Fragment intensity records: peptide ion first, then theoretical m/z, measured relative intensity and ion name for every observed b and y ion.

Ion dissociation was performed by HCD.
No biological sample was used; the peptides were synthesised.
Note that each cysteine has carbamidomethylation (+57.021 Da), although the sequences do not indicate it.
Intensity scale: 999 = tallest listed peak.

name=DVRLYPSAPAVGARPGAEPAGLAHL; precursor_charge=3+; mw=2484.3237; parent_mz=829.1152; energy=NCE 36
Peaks
pk 215.103 40 = b2
pk 269.161 999 = y2
pk 340.198 201 = y3
pk 371.204 76 = b3
pk 451.740 16 = b8++
pk 453.282 17 = y4
pk 484.288 29 = b4
pk 500.267 35 = b9++
pk 510.303 49 = y5
pk 535.785 14 = b10++
pk 585.319 11 = b11++
pk 647.351 75 = b5
pk 678.393 82 = y7
pk 727.399 122 = b14++
pk 792.436 45 = y17++
pk 804.436 14 = b16++
pk 807.436 22 = y8
pk 831.436 31 = b7
pk 839.955 32 = b17++
pk 902.473 122 = b8
pk 904.476 355 = b18++
pk 919.997 39 = y20++
pk 988.521 69 = b20++
pk 1001.529 14 = y21++
pk 1017.032 413 = b21++
pk 1032.547 59 = y11
pk 1070.563 46 = b10
pk 1073.574 262 = b22++
pk 1109.092 623 = b23++
pk 1169.631 18 = b11
pk 1316.707 18 = y14
//

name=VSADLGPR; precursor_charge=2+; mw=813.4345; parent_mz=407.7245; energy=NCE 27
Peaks
pk 175.119 22 = y1
pk 187.108 311 = b2
pk 221.642 6 = y4++
pk 258.145 7 = b3
pk 272.172 37 = y2
pk 279.156 2 = y5++
pk 314.674 6 = y6++
pk 329.193 242 = y3
pk 358.190 15 = y7++
pk 373.172 41 = b4
pk 442.277 522 = y4
pk 486.256 5 = b5
pk 543.277 1 = b6
pk 557.304 290 = y5
pk 628.341 742 = y6
pk 715.373 999 = y7
//

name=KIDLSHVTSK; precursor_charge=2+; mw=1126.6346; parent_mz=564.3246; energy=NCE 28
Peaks
pk 147.113 182 = y1
pk 234.145 218 = y2
pk 242.186 89 = b2
pk 335.193 275 = y3
pk 347.698 25 = b6++
pk 357.213 106 = b3
pk 386.222 13 = y7++
pk 397.232 29 = b7++
pk 434.261 90 = y4
pk 443.735 44 = y8++
pk 447.756 47 = b8++
pk 470.297 45 = b4
pk 491.272 52 = b9++
pk 500.277 122 = y9++
pk 557.329 31 = b5
pk 571.320 86 = y5
pk 658.352 241 = y6
pk 694.388 72 = b6
pk 771.436 238 = y7
pk 793.457 157 = b7
pk 886.463 999 = y8
pk 894.504 122 = b8
pk 981.536 112 = b9
pk 999.547 528 = y9
//

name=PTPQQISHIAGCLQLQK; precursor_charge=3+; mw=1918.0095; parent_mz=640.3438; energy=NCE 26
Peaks
pk 147.113 10 = y1
pk 199.108 176 = b2
pk 275.171 20 = y2
pk 388.255 9 = y3
pk 445.230 58 = b8++
pk 501.772 45 = b9++
pk 515.789 8 = y9++
pk 516.314 7 = y4
pk 537.291 22 = b10++
pk 565.801 5 = b11++
pk 584.319 20 = y10++
pk 627.835 15 = y11++
pk 645.817 9 = b12++
pk 665.362 8 = b6
pk 684.377 20 = y12++
pk 748.406 39 = y13++
pk 766.388 21 = b14++
pk 812.435 27 = y14++
pk 822.930 7 = b15++
pk 846.450 47 = y7
pk 860.962 999 = y15++
pk 886.959 7 = b16++
pk 889.453 17 = b8
pk 911.486 71 = y16++
pk 917.487 120 = y8
pk 1030.571 26 = y9
pk 1254.662 10 = y11
//

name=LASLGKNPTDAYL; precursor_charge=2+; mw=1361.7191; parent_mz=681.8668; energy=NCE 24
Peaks
pk 132.102 83 = y1
pk 185.128 403 = b2
pk 272.160 267 = b3
pk 295.165 868 = y2
pk 366.202 75 = y3
pk 385.245 87 = b4
pk 441.756 23 = b9++
pk 442.266 40 = b5
pk 499.269 344 = b10++
pk 534.788 895 = b11++
pk 546.290 29 = y10++
pk 570.361 78 = b6
pk 582.277 10 = y5
pk 589.806 118 = y11++
pk 616.320 370 = b12++
pk 625.325 20 = y12++
pk 679.330 161 = y6
pk 684.404 124 = b7
pk 781.457 13 = b8
pk 793.373 50 = y7
pk 882.504 82 = b9
pk 921.468 60 = y8
pk 978.489 389 = y9
pk 997.531 158 = b10
pk 1068.568 999 = b11
pk 1091.573 97 = y10
pk 1178.605 237 = y11
pk 1231.632 91 = b12
pk 1249.642 38 = y12
//

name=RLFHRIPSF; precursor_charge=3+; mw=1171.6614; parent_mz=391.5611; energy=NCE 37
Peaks
pk 166.086 271 = y1
pk 253.118 41 = y2
pk 270.192 128 = b2
pk 277.664 41 = b4++
pk 350.171 31 = y3
pk 355.714 999 = b5++
pk 412.256 78 = b6++
pk 417.261 163 = b3
pk 460.783 16 = b7++
pk 504.299 19 = b8++
pk 554.320 140 = b4
pk 619.356 52 = y5
pk 710.421 34 = b5
pk 756.415 22 = y6
pk 823.505 23 = b6
pk 903.484 9 = y7
pk 920.558 10 = b7
//

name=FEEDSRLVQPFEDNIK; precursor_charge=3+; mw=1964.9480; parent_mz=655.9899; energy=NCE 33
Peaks
pk 147.113 403 = y1
pk 260.197 159 = y2
pk 277.118 859 = b2
pk 374.240 211 = y3
pk 382.664 100 = b6++
pk 406.161 58 = b3
pk 431.719 347 = y7++
pk 439.206 125 = b7++
pk 488.740 43 = b8++
pk 489.267 182 = y4
pk 552.770 47 = b9++
pk 601.296 116 = b10++
pk 618.309 266 = y5
pk 723.391 422 = y12++
pk 764.321 123 = b6
pk 765.378 229 = y6
pk 780.904 262 = y13++
pk 845.426 930 = y14++
pk 862.430 999 = y7
pk 877.405 142 = b7
pk 909.947 315 = y15++
pk 976.473 284 = b8
pk 990.489 41 = y8
pk 1104.532 187 = b9
pk 1201.585 46 = b10
pk 1202.642 39 = y10
//

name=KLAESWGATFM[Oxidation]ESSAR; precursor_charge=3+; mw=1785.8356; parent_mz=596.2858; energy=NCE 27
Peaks
pk 175.119 141 = y1
pk 242.186 54 = b2
pk 246.156 56 = y2
pk 313.223 36 = b3
pk 333.188 189 = y3
pk 348.653 258 = y6++
pk 358.192 21 = b6++
pk 386.703 34 = b7++
pk 420.220 571 = y4
pk 422.187 503 = y7++
pk 422.222 31 = b8++
pk 442.266 107 = b4
pk 472.711 210 = y8++
pk 472.745 96 = b9++
pk 508.229 16 = y9++
pk 529.298 67 = b5
pk 546.280 44 = b10++
pk 549.263 999 = y5
pk 619.797 50 = b11++
pk 673.296 46 = y12++
pk 696.298 991 = y6
pk 715.377 130 = b6
pk 771.351 19 = b14++
pk 772.399 330 = b7
pk 843.367 347 = y7
pk 843.436 419 = b8
pk 944.484 382 = b9
pk 1015.451 33 = y9
pk 1072.473 57 = y10
pk 1091.552 173 = b10
pk 1238.587 24 = b11
//

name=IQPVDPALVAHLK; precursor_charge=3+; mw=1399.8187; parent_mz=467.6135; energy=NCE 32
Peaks
pk 147.113 62 = y1
pk 199.132 5 = y3++
pk 234.650 7 = y4++
pk 242.150 632 = b2
pk 260.197 145 = y2
pk 284.184 44 = y5++
pk 339.203 22 = b3
pk 340.726 35 = y6++
pk 376.245 7 = y7++
pk 397.256 308 = y3
pk 424.771 277 = y8++
pk 438.271 29 = b4
pk 468.293 527 = y4
pk 482.285 132 = y9++
pk 531.819 16 = y10++
pk 553.298 231 = b5
pk 567.361 512 = y5
pk 580.345 313 = y11++
pk 650.351 37 = b6
pk 680.445 436 = y6
pk 721.388 89 = b7
pk 751.482 154 = y7
pk 834.472 18 = b8
pk 848.535 999 = y8
pk 963.562 653 = y9
pk 1062.631 134 = y10
//

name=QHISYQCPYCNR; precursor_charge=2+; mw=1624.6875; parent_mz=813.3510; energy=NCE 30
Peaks
pk 175.119 68 = y1
pk 266.125 354 = b2
pk 379.209 266 = b3
pk 709.309 438 = y5
pk 749.322 85 = y11++
pk 869.339 390 = y6
pk 997.398 355 = y7
pk 1160.461 367 = y8
pk 1247.493 999 = y9
pk 1360.577 575 = y10
//

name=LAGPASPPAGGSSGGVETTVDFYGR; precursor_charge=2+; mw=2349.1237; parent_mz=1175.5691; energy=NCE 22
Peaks
pk 175.119 14 = y1
pk 232.140 23 = y2
pk 395.204 31 = y3
pk 410.240 19 = b5
pk 497.272 213 = b6
pk 542.272 71 = y4
pk 594.325 20 = b7
pk 657.299 106 = y5
pk 762.414 25 = b9
pk 819.436 20 = b10
pk 857.415 24 = y7
pk 927.437 999 = y19++
pk 958.463 23 = y8
pk 970.953 165 = y20++
pk 1054.998 234 = y22++
pk 1083.509 563 = y23++
pk 1087.505 57 = y9
pk 1300.617 25 = y12
pk 1392.675 26 = b17
pk 1531.702 31 = y15
pk 1588.724 29 = y16
pk 1756.814 84 = y18
pk 1853.866 413 = y19
pk 1940.898 20 = y20
//